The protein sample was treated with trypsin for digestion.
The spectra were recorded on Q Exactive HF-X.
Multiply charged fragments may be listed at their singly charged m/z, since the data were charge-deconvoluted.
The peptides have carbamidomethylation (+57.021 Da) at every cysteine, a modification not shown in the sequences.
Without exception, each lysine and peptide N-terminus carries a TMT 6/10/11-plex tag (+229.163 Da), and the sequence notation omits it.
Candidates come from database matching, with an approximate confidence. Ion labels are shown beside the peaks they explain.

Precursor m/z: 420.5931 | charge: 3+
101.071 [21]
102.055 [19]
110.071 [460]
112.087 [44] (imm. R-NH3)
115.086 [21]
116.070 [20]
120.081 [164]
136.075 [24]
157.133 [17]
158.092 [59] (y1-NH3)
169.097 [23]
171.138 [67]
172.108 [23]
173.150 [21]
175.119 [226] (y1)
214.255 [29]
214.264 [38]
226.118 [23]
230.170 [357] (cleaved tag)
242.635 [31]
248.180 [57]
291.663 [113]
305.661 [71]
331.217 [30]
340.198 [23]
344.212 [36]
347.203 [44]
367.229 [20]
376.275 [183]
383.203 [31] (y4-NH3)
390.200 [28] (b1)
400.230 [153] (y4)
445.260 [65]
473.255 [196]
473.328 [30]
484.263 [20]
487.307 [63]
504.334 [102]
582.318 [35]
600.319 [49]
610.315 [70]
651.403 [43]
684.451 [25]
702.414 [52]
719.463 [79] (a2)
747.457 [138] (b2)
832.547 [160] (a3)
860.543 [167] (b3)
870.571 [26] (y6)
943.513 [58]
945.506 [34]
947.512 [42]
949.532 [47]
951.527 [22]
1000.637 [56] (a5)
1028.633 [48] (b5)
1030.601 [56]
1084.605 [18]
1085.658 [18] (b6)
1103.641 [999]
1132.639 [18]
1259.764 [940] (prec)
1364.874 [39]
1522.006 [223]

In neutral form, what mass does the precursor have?
1258.757 Da; that is (m/z − 1.00728) times 3.

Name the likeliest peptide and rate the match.
1. CKIPAGR (95%)

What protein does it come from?
Ankyrin repeat domain-containing protein 54 (ANKRD54, Q6NXT1), residues 84 to 90.

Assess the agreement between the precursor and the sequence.
Theory gives m/z 420.5935; the error is then -0.9 ppm.

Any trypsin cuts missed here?
The chain stayed uncut after K2, which makes 1.